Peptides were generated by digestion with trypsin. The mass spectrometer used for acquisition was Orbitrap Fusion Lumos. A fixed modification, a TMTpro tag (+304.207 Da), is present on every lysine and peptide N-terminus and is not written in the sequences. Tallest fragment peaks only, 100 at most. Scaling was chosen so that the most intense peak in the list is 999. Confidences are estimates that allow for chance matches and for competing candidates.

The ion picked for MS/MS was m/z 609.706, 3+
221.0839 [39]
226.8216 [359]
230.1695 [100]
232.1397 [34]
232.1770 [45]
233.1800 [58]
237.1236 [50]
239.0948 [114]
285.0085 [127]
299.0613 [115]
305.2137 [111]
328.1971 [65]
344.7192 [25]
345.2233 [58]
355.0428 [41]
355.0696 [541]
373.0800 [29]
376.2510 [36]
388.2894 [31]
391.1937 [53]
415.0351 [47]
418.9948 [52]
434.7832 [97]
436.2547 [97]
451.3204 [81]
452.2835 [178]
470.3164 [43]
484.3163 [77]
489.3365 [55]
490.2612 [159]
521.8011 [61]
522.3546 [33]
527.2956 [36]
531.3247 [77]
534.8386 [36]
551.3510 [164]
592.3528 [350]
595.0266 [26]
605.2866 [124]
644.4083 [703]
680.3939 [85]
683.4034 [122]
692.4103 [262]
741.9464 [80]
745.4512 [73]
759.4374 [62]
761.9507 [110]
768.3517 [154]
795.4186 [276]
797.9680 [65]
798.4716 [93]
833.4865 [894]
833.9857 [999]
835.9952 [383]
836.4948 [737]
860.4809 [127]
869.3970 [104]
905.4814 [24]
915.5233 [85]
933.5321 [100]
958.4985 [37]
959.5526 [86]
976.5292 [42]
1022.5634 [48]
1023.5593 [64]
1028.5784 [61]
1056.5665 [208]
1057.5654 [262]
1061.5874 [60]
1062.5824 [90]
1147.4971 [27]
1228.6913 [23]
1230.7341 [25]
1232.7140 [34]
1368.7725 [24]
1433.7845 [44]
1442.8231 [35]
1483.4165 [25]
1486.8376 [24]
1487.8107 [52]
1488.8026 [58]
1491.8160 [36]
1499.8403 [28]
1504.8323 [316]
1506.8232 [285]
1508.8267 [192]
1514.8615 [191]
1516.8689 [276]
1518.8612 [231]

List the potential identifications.
1. MKVTDISVLGR | very high, 99%

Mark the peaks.
y2 at 232.14 | y3 at 345.22 | y5 at 531.32 | y6 at 644.41 | y7 at 759.44 | y8 at 860.48 | y9 at 959.55 | b1 at 436.25 | b2^2+ at 434.78 | b3^2+ at 484.32 | b4^2+ at 534.84 | b5^2+ at 592.35 | b7^2+ at 692.41 | b8^2+ at 741.95 | y3-NH3 at 328.20 | b7-H2O^2+ at 683.40 | cleaved tag at 305.21
Likely interfering peptide: FVEDYTYDVTDR, 3+, precursor 609.63. Ions: y3 at 391.19 | y4 at 490.26 | b2 at 551.35 | y5 at 605.29 | b3 at 680.39 | y6 at 768.35 | b4 at 795.42 | y7 at 869.40 | y9 at 1147.50